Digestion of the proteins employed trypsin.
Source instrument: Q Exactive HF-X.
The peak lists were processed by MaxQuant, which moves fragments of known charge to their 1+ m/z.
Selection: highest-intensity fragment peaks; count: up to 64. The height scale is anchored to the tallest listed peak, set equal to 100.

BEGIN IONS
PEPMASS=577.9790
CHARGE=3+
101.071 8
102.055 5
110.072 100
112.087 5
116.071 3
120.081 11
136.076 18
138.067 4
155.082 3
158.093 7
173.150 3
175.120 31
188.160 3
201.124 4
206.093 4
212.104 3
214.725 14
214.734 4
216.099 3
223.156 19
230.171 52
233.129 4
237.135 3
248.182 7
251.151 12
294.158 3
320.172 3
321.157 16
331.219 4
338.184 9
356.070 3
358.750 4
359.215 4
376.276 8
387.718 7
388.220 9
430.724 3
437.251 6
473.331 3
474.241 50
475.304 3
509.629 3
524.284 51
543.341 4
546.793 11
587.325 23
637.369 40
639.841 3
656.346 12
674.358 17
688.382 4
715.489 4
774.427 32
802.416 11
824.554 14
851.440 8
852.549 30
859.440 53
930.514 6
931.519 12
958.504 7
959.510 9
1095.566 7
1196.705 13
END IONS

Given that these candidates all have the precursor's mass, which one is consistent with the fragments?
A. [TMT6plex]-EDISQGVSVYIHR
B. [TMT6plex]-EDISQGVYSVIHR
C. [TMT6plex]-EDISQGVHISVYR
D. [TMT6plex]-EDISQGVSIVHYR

Answer: C ([TMT6plex]-EDISQGVHISVYR). b and y ions with a match: 12 for A, 12 for B, 16 for C and 13 for D.

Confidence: 99%
Fragment assignments: imm(Q) 101.07, imm(E) 102.06, imm(H) 110.07, imm(R-NH3) 112.09, imm(Y) 136.08, y1-NH3 158.09, y1 175.12, internal-IS 201.12, internal-SQ 216.10, internal-HI-CO 223.16, whole tag 230.17, internal-VH 237.14, internal-HI 251.15, internal-GVH 294.16, y2-H2O 320.17, y2-NH3 321.16, a1 331.22, y2 338.18, b1 359.22, y6++ 387.72, y3 437.25, b2 474.24, y4 524.28, b3 587.33, y5 637.37, b4-H2O 656.35, b4 674.36, y6 774.43, b5 802.42, b6 859.44, y8 930.51, b7 958.50, b8 1095.57